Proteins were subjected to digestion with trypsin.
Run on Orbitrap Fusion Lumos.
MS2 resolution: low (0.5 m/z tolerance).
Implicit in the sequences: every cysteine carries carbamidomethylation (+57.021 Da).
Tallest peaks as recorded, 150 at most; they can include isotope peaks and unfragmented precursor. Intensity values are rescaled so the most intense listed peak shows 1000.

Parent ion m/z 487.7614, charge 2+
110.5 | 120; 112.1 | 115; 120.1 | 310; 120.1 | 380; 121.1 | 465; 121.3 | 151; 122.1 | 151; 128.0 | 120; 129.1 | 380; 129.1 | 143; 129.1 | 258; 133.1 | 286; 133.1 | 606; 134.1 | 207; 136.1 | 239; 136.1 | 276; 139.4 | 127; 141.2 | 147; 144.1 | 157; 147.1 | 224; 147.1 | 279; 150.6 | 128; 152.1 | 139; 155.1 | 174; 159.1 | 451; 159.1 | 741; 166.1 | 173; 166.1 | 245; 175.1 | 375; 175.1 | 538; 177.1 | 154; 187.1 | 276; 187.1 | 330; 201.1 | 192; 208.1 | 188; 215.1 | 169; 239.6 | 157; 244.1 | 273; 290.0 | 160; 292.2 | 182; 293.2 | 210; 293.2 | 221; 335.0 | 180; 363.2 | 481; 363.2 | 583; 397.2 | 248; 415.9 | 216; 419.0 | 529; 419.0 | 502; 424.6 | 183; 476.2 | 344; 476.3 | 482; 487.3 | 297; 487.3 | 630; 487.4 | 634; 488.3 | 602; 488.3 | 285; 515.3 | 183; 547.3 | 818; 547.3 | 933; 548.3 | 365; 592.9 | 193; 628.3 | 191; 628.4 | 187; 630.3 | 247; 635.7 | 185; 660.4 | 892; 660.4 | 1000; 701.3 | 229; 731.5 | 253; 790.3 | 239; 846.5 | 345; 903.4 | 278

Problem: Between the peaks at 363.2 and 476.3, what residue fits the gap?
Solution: It works out to 113.1, which fits leucine or isoleucine (L/I) (residue mass 113.1).

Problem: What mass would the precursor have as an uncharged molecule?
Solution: The neutral mass is 973.508 Da, from (m/z − 1.00728) × 2.

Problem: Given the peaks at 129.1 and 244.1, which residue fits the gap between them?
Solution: It works out to 115.0, which fits aspartate (D) (residue mass 115.0).

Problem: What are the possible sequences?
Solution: AGDAIALSEK [near certain, 99%]

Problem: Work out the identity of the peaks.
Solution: 147.1 y1, 363.2 y3, 476.3 y4, 547.3 y5, 660.4 y6, 731.5 y7, 846.5 y8, 903.4 y9, 129.1 b2, 244.1 b3, 548.3 y5 isotope

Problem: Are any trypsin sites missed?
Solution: The peptide contains none.